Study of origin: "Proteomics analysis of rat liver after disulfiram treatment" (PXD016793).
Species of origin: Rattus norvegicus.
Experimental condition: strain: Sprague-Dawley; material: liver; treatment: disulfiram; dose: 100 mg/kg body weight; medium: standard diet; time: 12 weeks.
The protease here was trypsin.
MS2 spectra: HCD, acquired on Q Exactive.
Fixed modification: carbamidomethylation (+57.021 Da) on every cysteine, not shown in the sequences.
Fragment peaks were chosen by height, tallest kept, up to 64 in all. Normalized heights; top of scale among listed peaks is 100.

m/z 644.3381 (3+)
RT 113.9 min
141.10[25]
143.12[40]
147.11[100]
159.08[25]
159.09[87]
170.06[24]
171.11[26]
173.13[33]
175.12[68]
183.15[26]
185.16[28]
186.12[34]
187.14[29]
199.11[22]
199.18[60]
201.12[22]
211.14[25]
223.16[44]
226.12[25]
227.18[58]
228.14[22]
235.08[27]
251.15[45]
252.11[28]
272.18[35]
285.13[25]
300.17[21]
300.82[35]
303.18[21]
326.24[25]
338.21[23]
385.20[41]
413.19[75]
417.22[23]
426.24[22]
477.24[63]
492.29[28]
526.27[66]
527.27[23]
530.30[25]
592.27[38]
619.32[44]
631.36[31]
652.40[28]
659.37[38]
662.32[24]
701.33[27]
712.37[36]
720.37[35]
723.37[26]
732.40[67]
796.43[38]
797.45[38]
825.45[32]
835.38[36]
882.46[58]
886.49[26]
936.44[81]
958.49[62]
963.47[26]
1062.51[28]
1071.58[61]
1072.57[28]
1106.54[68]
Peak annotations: y1 at 147.11; imm. W at 159.09; a4 at 385.20; b4 at 413.19; y4 at 477.24; b5 at 526.27; y5 at 592.27; b6 at 712.37; y6 at 720.37; a7 at 797.45; b7 at 825.45; y7 at 835.38; b8 at 882.46; y8 at 936.44; y10 at 1106.54
Sequences that fit: {"GAFHIWIGLTDKDGSWK": 0.90}
PTMs: none; Chemical formula: C91H131N23O24; Monoisotopic mass: 1929.9737 Da; Mass error: +9.7 ppm; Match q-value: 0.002; Measured neutral mass: 1929.992 Da